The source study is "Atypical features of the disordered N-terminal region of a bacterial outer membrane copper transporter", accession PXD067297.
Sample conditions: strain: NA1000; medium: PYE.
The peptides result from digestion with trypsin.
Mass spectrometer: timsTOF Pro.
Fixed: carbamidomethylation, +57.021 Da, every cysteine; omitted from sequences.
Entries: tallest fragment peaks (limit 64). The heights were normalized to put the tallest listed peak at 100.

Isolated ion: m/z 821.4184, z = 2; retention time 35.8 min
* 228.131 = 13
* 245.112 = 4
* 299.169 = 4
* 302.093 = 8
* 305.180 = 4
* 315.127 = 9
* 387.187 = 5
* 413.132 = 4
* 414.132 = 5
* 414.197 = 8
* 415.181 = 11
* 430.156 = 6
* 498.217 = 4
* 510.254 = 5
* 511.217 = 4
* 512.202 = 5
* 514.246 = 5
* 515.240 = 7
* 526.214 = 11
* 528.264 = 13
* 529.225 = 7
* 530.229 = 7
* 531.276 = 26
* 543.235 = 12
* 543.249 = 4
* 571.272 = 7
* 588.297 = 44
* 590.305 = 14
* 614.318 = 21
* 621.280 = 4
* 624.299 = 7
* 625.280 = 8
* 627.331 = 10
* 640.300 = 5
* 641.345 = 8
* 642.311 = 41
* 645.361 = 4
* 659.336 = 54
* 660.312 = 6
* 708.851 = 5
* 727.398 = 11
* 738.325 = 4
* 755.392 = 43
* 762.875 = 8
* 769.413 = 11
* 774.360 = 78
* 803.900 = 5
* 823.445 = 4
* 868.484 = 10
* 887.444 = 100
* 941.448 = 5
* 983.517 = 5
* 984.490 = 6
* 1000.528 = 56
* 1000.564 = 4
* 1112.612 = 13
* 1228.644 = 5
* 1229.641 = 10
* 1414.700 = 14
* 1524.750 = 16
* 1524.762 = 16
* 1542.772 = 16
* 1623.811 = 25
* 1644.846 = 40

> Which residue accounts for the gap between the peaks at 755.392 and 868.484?
A gap of 113.092 fits leucine or isoleucine (L/I), residue mass 113.084.

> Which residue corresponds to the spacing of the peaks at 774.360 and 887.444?
The gap comes to 113.084. The residue that fits is leucine or isoleucine (L/I), residue mass 113.084.

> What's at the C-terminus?
Lysine, symbol K.

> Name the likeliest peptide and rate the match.
* VQADDLILDAGPESAK (99%)

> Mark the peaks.
228.13: b2, 299.17: b3, 305.18: y3, 315.13: internal QAD, 414.20: b4, 415.18: internal ADDL, 430.16: internal QADD, 511.22: b5-H2O, 512.20: b5-NH3, 514.25: y5-NH3, 529.23: b5, 531.28: y5, 571.27: y6-NH3, 588.30: y6, 614.32: a6, 624.30: b6-H2O, 625.28: b6-NH3, 642.31: b6, 659.34: y7, 727.40: a7, 755.39: b7, 762.88: y15-H2O++, 774.36: y8, 868.48: b8, 887.44: y9, 1000.53: y10, 1228.64: y12, 1414.70: y14, 1524.75: y15-H2O, 1542.77: y15

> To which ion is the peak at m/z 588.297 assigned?
Ion: y6. m/z: 588.297. Corresponds to the last 6 residues (GPESAK), charge 1+.

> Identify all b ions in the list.
b2, b3, b4, b5, b6, b7 and b8.

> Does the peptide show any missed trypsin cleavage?
Missed sites: 0.